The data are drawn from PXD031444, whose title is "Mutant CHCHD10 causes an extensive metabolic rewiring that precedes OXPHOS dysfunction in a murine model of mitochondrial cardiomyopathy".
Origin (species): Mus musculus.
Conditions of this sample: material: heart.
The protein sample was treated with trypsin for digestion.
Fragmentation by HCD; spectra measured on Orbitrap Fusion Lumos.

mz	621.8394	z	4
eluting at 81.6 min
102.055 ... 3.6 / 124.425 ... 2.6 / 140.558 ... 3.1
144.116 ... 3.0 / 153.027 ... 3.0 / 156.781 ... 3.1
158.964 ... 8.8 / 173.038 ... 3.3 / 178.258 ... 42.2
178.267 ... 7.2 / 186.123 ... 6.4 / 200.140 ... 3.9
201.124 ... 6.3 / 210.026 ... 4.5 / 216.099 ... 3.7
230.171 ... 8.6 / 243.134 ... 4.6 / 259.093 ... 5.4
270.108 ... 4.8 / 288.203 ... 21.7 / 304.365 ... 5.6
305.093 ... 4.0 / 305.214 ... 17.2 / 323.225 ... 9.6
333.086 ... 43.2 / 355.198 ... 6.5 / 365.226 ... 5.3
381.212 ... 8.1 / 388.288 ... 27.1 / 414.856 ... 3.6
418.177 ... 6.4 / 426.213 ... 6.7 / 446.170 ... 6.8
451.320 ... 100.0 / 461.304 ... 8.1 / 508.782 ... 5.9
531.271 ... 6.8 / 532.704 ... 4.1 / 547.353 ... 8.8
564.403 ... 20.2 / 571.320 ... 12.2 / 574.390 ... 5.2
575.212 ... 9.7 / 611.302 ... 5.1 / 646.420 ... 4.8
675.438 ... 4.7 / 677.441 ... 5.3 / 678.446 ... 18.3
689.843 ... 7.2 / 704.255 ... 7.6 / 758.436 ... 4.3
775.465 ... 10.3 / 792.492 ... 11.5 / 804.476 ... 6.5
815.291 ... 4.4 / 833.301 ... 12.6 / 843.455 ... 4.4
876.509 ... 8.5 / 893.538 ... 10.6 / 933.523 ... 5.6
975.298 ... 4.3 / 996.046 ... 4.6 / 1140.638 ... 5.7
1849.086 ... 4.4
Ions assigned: y1 at 451.320 | y2 at 564.403 | y3 at 678.446 | y4 at 792.492 | y5 at 893.538 | b3 at 333.086 | b4 at 446.170 | b5 at 575.212 | b6 at 704.255 | b7 at 833.301 | b9²⁺ at 689.843 | y4-NH3 at 775.465 | y5-NH3 at 876.509 | b7-H2O at 815.291 | a3 at 305.093 | a4 at 418.177 | internal-VT at 201.124 | internal-TN at 216.099 | internal-LE at 243.134 | internal-EE at 259.093 | internal-K[TMTpro]N at 547.353 | internal-K[TMTpro]NV at 646.420 | internal-ELK[TMTpro] at 675.438 | internal-EELK[TMTpro] at 804.476 | Imm-E at 102.055 | whole tag at 305.214
Interpretation: C[Carbamidomethyl]GDLEEELK[TMTpro]NVTNNLK[TMTpro] - 0.99
Formula: C93[13C]14H180N24[15N]4O36S
Calculated mass: 2483.3187 Da
Error: +3.9 ppm
Intensity explained: 55%
Backbone bonds with an ion: 11 of 15
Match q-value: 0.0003
Species: Mus musculus
Measured neutral mass: 2483.328 Da
Order not shown by the fragments: C1-D3, L8-K9, N10-V11